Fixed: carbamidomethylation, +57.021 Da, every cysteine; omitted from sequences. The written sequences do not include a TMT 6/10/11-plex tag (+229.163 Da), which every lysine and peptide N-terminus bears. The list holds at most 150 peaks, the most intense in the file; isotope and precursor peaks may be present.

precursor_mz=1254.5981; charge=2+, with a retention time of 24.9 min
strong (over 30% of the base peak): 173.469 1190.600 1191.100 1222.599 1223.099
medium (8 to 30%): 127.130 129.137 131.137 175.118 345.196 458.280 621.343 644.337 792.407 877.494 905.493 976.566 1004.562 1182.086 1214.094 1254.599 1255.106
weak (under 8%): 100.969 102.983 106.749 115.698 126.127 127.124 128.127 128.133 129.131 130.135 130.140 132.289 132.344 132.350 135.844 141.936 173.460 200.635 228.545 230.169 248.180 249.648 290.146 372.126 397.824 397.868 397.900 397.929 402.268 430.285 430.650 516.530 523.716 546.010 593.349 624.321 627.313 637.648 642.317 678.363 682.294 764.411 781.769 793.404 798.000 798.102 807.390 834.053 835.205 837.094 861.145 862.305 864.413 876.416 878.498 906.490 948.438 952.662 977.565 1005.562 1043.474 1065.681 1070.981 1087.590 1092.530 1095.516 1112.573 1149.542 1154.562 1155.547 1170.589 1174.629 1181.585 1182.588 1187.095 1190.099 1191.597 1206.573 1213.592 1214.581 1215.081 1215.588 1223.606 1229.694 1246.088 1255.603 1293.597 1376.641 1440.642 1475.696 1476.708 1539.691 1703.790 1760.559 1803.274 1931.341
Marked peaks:
y1	175.118
y2	290.146
y6	644.337
y7	807.390
b1	345.196
b2	458.280
b3	621.343
b4	678.363
b5	792.407
b6	905.493
b7	1004.562
y6-NH3	627.313
y10-CH4SO	1092.530
y12-CH4SO	1206.573
y13-CH4SO	1293.597
y14-CH4SO	1440.642
b8-CH4SO	1087.590
b9-CH4SO	1174.629
a2	430.285
a3	593.349
a5	764.411
a6	877.494
a7	976.566
precursor-CH4SO²⁺	1222.599
precursor-NH3²⁺	1246.088
precursor²⁺	1254.599
intact tag	230.169
tag reporter	126.127
tag reporter	127.124
tag reporter	127.130
tag reporter	128.127
tag reporter	128.133
tag reporter	129.131
tag reporter	129.137
tag reporter	130.135
tag reporter	130.140
tag reporter	131.137
b5 13C	793.404
a6 13C	878.498
b6 13C	906.490
a7 13C	977.565
b7 13C	1005.562
precursor-CH4SO²⁺ 13C	1223.099
precursor-CH4SO²⁺ 13C2	1223.606
precursor²⁺ 13C	1255.106
precursor²⁺ 13C2	1255.603
Sequence: DLYGNIVM(+15.99)SGGTTM(+15.99)YPGLSDR (99%)
Mods: oxidation on M8 and oxidation on M14
Molecular formula: C104[13C]4H171N26[15N]O37S2
Precursor mass error: -2.3 ppm
Intensity explained: 50%
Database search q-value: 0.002
Protein: Actin (CTHT_0062070, G0SE15)
Protein positions: 292-312
Taxon: Chaetomium thermophilum
Precursor neutral mass: 2507.182 Da

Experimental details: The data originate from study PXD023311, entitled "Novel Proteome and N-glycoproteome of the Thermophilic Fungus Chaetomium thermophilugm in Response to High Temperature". The sample comes from Thermochaetoides thermophila. Recorded for this sample: strain: CGMCC 3.17990; material: mycelium; medium: CCM medium; time: 3 days growth; temperature: 30, 50 and 55 °C mixed in one TMT set; fraction: 5. The enzyme used for digestion was trypsin. Instrument: Q Exactive Plus (fragmentation by HCD).